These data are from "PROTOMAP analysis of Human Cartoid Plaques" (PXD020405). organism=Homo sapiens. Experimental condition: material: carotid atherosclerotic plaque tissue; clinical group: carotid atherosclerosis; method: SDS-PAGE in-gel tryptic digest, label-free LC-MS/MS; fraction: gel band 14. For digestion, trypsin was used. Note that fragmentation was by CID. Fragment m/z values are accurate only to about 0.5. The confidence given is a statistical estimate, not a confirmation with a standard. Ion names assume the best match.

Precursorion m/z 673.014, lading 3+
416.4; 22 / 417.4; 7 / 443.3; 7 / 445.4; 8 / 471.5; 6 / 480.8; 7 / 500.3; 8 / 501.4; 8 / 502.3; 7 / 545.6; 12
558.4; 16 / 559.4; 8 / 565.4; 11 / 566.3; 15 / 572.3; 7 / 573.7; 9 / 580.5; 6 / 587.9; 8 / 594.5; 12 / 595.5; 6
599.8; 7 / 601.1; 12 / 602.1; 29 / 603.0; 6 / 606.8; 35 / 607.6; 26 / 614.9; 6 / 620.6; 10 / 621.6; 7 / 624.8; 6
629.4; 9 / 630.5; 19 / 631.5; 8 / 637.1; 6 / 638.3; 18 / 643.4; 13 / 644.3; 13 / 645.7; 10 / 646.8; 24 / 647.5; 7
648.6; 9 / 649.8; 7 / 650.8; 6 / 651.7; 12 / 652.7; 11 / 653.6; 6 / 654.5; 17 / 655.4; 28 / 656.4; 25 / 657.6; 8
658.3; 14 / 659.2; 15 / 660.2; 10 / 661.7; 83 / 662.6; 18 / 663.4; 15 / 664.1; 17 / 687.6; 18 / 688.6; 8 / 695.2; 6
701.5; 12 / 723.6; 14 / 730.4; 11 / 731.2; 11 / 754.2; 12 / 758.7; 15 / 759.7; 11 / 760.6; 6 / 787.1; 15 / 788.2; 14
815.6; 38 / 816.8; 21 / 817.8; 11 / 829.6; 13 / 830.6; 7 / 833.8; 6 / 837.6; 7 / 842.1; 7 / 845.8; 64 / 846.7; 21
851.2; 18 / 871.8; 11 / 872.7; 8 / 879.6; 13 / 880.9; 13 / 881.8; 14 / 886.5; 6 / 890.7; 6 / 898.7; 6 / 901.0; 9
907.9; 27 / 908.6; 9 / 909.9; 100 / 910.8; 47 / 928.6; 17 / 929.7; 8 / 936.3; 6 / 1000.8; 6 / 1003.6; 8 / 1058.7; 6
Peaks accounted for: no ion series assigned
Putative peptide: unidentified
Precursor neutral mass: 2016.020 Da